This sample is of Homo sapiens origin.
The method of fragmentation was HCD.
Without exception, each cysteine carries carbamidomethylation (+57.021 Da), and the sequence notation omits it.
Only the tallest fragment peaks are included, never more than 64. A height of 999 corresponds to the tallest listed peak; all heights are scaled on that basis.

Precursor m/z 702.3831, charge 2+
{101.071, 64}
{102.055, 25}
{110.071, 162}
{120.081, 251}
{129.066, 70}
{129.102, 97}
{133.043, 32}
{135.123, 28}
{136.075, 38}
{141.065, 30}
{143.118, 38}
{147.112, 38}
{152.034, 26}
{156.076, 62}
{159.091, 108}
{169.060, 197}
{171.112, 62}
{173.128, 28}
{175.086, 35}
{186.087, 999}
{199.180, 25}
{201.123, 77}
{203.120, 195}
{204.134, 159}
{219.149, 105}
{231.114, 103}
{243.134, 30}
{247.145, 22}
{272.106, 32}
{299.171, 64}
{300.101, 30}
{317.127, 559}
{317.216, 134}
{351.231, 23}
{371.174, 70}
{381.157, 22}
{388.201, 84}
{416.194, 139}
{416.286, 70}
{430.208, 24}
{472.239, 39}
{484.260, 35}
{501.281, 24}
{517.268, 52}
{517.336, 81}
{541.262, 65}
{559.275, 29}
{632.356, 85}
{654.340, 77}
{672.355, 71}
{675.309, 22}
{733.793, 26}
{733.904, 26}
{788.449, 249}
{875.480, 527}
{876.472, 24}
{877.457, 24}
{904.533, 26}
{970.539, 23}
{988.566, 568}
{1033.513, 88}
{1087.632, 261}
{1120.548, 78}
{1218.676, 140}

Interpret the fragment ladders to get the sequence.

The neutral mass of the precursor (m/z 702.3831, 2+) is 1402.752 Da.

Reading from the C-terminal end, the y series starts at water plus a proton (19.018):
y1 147.112: +128.094 = K
y2 204.134: +57.022 = G
y3 317.216: +113.082 = L/I
y4 416.286: +99.070 = V
y5 517.336: +101.050 = T
y6 632.356: +115.020 = D
y? 788.449: +156.093 = a gap (could be R, or G + V, in either order)
y? 875.480: +87.031 = S
y? 988.566: +113.086 = L/I
y? 1087.632: +99.066 = V
y? 1218.676: +131.044 = M
Final y -> MH+: 185.08 = a gap (could be A + N, or G + Q, in either order)

b fragments, read from the N-terminus, starting with one proton (1.007):
b2 186.087: +185.080 = a gap (could be A + N, or G + Q, in either order)
b3 317.127: +131.040 = M
b4 416.194: +99.067 = V

Sequence with mass gaps: [185.080 Da]MVLS[156.093 Da]DTVLGK. Mass does not tell L from I, so L stands for either.

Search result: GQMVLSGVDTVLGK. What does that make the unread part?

- GQ: calculated 185.080, observed 185.080
- GV: calculated 156.090, observed 156.093
Whole peptide: calculated 1402.749 Da, measured 1402.752.

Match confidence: secure
Assigned peaks:
147.112,y(1)+
204.134,y(2)+
317.216,y(3)+
416.286,y(4)+
517.336,y(5)+
632.356,y(6)+
788.449,y(8)+
875.480,y(9)+
988.566,y(10)+
1087.632,y(11)+
1218.676,y(12)+
186.087,b(2)+
317.127,b(3)+
416.194,b(4)+
129.102,y(1)-H2O+
169.060,b(2)-NH3+
300.101,b(3)-NH3+
388.201,a(4)+
143.118,internal-LG-CO
171.112,internal-LG
173.128,internal-LS-CO
201.123,internal-LS
203.120,internal-MV-CO
231.114,internal-MV
101.071,imm Q